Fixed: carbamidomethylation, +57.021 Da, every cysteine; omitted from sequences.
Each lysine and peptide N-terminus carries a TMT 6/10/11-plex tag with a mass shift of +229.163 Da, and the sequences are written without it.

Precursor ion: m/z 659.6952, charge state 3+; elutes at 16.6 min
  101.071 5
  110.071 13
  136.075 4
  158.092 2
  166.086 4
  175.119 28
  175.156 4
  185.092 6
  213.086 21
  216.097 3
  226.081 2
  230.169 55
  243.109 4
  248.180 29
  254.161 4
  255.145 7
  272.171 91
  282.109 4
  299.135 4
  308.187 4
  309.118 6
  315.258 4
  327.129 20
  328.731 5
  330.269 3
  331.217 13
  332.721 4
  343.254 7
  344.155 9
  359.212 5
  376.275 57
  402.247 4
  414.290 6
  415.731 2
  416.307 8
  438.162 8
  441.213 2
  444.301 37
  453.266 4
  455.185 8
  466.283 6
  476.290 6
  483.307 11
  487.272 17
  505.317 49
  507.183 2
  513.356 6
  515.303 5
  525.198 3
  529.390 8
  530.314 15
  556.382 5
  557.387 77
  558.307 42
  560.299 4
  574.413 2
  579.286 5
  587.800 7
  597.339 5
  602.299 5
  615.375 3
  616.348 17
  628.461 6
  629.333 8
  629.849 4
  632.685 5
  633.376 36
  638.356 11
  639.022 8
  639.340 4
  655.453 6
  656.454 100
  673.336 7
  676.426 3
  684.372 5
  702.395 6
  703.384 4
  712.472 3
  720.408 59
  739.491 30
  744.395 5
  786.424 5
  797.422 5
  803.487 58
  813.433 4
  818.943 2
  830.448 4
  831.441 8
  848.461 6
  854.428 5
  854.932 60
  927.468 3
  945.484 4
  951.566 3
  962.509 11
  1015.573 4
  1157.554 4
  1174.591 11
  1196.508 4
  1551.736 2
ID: TIIVM(+15.99)PDNQSQEK (confidence 99%)
Molecular formula: C79[13C]8H147N19[15N]2O28S
Error: -0.8 ppm
Explained intensity: 58%
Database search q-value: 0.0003
Residues the ladder does not order: P6-D7
Fragment matches: y1+ 376.275 | y2+ 505.317 | y3+ 633.376 | y4+ 720.408 | y5+ 848.461 | y6+ 962.509 | y8+ 1174.591 | y8++ 587.800 | b1+ 331.217 | b2+ 444.301 | b3+ 557.387 | b4+ 656.454 | b5+ 803.487 | b7+ 1015.573 | y3-NH3+ 616.348 | y3-H2O++ 308.187 | y4-H2O+ 702.395 | y4-NH3+ 703.384 | y5-H2O+ 830.448 | y5-NH3+ 831.441 | y5-H2O++ 415.731 | y6-NH3+ 945.484 | y8-NH3+ 1157.554 | y8-NH3++ 579.286 | b5-CH4SO+ 739.491 | b7-CH4SO+ 951.566 | a2+ 416.307 | a3+ 529.390 | a4+ 628.461 | int(PD-CO) 185.092 | int(PD) 213.086 | int(QS) 216.097 | int(NQ) 243.109 | int(PDN) 327.129 | int(QSQ) 344.155 | int(PDNQ) 455.185 | Q immonium 101.071 | whole tag 230.169

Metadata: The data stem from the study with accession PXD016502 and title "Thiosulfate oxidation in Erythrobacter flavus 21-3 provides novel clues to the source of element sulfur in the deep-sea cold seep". The specimen is from Qipengyuania flava. Experimental condition: strain: 21-3; genome: CP032228; material: cells; genotype: wild type; medium: 2216E marine broth in artificial seawater. The digest was prepared with trypsin. Note that the data were acquired on Q Exactive Plus with HCD fragmentation.